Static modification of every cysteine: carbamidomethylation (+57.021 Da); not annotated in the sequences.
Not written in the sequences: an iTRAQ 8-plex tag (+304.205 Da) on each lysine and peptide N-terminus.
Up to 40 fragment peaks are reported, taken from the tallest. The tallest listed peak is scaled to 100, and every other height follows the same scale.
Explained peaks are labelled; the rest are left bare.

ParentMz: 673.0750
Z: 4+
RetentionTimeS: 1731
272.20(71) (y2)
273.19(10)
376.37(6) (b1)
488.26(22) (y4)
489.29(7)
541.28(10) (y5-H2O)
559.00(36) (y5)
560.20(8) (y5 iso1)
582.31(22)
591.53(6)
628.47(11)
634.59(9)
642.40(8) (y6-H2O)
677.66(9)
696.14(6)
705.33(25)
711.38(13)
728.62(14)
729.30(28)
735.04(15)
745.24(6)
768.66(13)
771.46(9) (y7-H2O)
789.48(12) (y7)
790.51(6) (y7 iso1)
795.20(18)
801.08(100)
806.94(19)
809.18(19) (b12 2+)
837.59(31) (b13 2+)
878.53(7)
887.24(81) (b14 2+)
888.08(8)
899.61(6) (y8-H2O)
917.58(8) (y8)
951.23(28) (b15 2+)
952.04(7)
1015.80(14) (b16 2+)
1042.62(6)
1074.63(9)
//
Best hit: ALGDTDAQQHM(+15.99)QGVQETATDPR (99%)
Modified residues: oxidation on M11
Formula: C102[13C]7H177N34[15N]O42S
Mass error: -0.3 ppm
Bond coverage: 9 of 21
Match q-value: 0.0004
From protein: Hyccin PI4KA lipid kinase complex subunit 1 (Hycc1, A0A0G2K3C7)
Residues the ladder does not order: L2-Q12, T19-D20, P21-R22

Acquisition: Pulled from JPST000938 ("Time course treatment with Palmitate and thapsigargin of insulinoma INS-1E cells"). The material is from Rattus rattus. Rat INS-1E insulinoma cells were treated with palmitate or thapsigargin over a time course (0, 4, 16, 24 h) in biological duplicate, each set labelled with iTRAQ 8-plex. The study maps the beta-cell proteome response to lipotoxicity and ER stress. Sample details: material: INS-1E insulinoma cells; strain: INS-1E. The proteins had been digested by trypsin. Which instrument and fragmentation? LTQ Orbitrap Velos and CID. The fragment scans are low resolution (about ±0.5 m/z).